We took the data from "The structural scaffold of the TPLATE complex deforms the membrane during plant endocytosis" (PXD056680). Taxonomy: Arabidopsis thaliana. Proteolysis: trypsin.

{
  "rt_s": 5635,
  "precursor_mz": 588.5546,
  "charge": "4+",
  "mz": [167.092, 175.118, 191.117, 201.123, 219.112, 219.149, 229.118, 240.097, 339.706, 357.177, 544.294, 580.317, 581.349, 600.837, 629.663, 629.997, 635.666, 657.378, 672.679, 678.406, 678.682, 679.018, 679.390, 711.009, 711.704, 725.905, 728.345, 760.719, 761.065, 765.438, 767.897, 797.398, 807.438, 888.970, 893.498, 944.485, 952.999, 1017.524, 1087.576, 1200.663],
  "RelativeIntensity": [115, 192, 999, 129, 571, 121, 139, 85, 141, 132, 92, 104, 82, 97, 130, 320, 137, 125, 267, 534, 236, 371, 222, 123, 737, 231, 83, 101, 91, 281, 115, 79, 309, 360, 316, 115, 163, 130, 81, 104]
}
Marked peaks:
- 175.118: y_1 +R
- 581.349: y_5
- 678.406: y_6 +P
- 339.706: y_6 2+
- 765.438: y_7 +S
- 893.498: y_8 +Q
- 1087.576: y_9 +H[Carbamidomethyl]
- 544.294: y_9 2+
- 1200.663: y_10 +L
- 600.837: y_10 2+
- 657.378: y_11 2+ +I
- 725.905: y_12 2+ +H
- 807.438: y_13 2+ +Y
- 888.970: y_14 2+ +Y
- 952.999: y_15 2+ +Q
- 635.666: y_15 3+
- 1017.524: y_16 2+ +E
- 678.682: y_16 3+
- 711.704: y_17 3+ +V
- 760.719: y_18 3+ +F
- 219.112: b_2 +AF
- 944.485: y_15-NH3 2+
- 191.117: a_2
- 201.123: internal-VE-CO
- 229.118: internal-VE
- 357.177: internal-VEQ
- 679.018: y_16 3+ isotope
Proposed peptide: AFVEQYYHILH[Carbamidomethyl]QSPGLVHR
Assignment confidence: 0.90
Molecular formula: C109H159N31O28; Precursor mass error: -3.3 ppm; Bonds covered: 15 of 18; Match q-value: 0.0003; Neutral mass: 2350.189 Da; Residues the ladder does not order: G15-H18